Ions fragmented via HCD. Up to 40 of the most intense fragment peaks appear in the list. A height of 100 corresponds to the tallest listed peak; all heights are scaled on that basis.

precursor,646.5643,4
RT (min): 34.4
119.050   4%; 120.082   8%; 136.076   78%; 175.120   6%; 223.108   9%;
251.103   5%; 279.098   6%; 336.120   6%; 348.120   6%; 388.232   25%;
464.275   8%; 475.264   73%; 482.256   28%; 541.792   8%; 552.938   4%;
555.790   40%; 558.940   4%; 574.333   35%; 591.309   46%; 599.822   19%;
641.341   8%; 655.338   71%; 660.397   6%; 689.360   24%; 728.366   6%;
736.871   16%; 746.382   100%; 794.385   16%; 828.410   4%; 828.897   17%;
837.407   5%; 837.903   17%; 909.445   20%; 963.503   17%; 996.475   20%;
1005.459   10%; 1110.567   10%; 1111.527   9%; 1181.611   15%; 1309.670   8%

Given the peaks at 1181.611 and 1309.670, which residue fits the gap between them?
A difference of 128.059 is observed; it matches glutamine (Q), residue mass 128.059.

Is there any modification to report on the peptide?
Yes. Reportable: deamidation on N14.

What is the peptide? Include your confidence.
GLHRPVSTDFAQYN[Deamidated]SYGDVSGGVR, 99%

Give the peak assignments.
746.38 (y8); 136.08 (immonium Y); 475.26 (y5); 655.34 (b12++); 591.31 (b11++); 555.79 (b10++); 574.33 (y6); 482.26 (b9++); 388.23 (y4); 689.36 (y7); 996.48 (y10); 909.45 (y9); 837.90 (b15++); 828.90 (b15-H2O++); 963.50 (b9); 794.39 (b14++); 736.87 (b13++); 1181.61 (b11); 1005.46 (b18++); 1110.57 (b10); 223.11 (SY-CO internal); 464.28 (b4); 1309.67 (b12); 120.08 (immonium F); 279.10 (YN[Deamidated] internal); 175.12 (y1); 660.40 (b6); 336.12 (YGD internal); 728.37 (y8-H2O); 251.10 (SY internal); 558.94 (b15+++)

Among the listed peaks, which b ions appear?
b4, b6, b9, b10, b11, b12, b13, b14, b15 and b18.

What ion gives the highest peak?
Identity of m/z 746.382: y8 - the last 8 residues (GDVSGGVR), charge 1+.

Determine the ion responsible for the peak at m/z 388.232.
The peak at m/z 388.232 is assigned to y4, which represents the last 4 residues (GGVR), charge 1+.

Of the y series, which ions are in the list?
y1, y4, y5, y6, y7, y8, y9 and y10.